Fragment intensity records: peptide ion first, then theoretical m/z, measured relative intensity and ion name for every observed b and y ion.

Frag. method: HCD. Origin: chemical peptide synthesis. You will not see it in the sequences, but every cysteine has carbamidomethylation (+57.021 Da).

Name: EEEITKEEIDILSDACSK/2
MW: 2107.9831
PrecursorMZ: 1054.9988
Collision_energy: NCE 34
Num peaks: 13
147.113 674 y1
234.145 477 y2
259.092 574 b2
388.135 999 b3
394.175 579 y3
465.213 755 y4
667.272 840 y6
780.356 737 y7
1121.551 500 y10
1250.593 605 y11
1379.636 517 y12
1507.731 460 y13
1608.779 416 y14

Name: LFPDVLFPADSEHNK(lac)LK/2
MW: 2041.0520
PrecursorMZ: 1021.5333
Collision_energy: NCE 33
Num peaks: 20
147.113 71 y1
260.197 23 y2
261.160 111 b2
460.313 28 y3
473.239 32 b4
572.308 151 b5
574.356 89 y4
605.807 51 y10 2+
685.392 58 b6
711.415 131 y5
840.457 45 y6
891.457 44 y15 2+
891.938 35 b15 2+
927.489 133 y7
1042.516 55 y8
1113.553 78 y9
1210.606 999 y10
1357.675 324 y11
1470.759 105 y12
1782.870 39 b15

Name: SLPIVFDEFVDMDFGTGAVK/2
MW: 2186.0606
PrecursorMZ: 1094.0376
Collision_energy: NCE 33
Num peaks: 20
147.113 304 y1
201.123 373 b2
246.181 127 y2
298.176 999 b3
317.218 125 y3
374.240 332 y4
411.260 438 b4
475.287 173 y5
510.329 111 b5
532.309 446 y6
679.377 894 y7
794.404 364 y8
925.445 480 y9
1040.472 638 y10
1139.540 380 y11
1286.609 233 y12
1415.651 150 y13
1530.678 124 y14
1677.746 211 y15
1776.815 99 y16

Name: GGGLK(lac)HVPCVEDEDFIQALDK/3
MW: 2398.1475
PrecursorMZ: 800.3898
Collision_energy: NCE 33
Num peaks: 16
147.113 368 y1
262.140 278 y2
285.156 128 b4
375.224 163 y3
409.730 115 b8 2+
446.261 423 y4
574.320 345 y5
622.331 353 b6
687.404 392 y6
721.399 999 b7
834.472 278 y7
949.499 288 y8
1078.542 253 y9
1193.568 322 y10
1322.611 333 y11
1421.679 133 y12

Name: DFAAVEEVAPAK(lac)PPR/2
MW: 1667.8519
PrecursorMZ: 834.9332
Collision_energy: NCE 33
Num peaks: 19
175.119 159 y1
263.103 298 b2
272.172 38 y2
334.140 542 b3
369.224 364 y3
405.177 439 b4
504.245 115 b5
569.341 48 y4
633.288 67 b6
640.378 29 y5
737.430 999 y6
762.330 85 b7
808.468 703 y7
861.399 26 b8
907.536 347 y8
1036.579 295 y9
1165.621 596 y10
1264.690 208 y11
1335.727 69 y12

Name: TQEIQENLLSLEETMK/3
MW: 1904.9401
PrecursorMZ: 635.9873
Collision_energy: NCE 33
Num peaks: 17
147.113 127 y1
230.114 254 b2
278.153 111 y2
359.156 263 b3
379.201 174 y3
472.240 226 b4
508.244 143 y4
600.299 126 b5
637.286 233 y5
729.341 123 b6
750.370 224 y6
837.402 999 y7
843.384 208 b7
950.486 428 y8
956.468 163 b8
1063.570 53 y9
1177.613 27 y10

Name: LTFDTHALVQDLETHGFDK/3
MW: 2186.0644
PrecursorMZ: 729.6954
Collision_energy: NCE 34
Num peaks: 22
147.113 660 y1
215.139 999 b2
262.140 384 y2
352.672 213 y6 2+
409.208 151 y3
466.230 581 y4
603.289 365 y5
704.336 669 y6
786.378 567 b7
805.402 144 y14 2+
833.379 604 y7
899.462 378 b8
913.439 123 y16 2+
946.463 390 y8
998.531 262 b9
1037.497 285 y18 2+
1061.490 597 y9
1189.548 339 y10
1241.616 292 b11
1288.617 396 y11
1401.701 443 y12
1472.738 287 y13

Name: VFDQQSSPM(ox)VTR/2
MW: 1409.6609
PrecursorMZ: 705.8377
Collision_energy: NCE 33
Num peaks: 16
175.119 81 y1
247.144 20 b2
276.167 14 y2
362.171 15 b3
375.235 5 y3
490.230 7 b4
522.270 2 y4
618.288 6 b5
619.323 44 y5
705.320 999 b6
793.387 73 y7
921.446 38 y8
1049.504 12 y9
1135.509 3 b10
1164.531 26 y10
1311.600 2 y11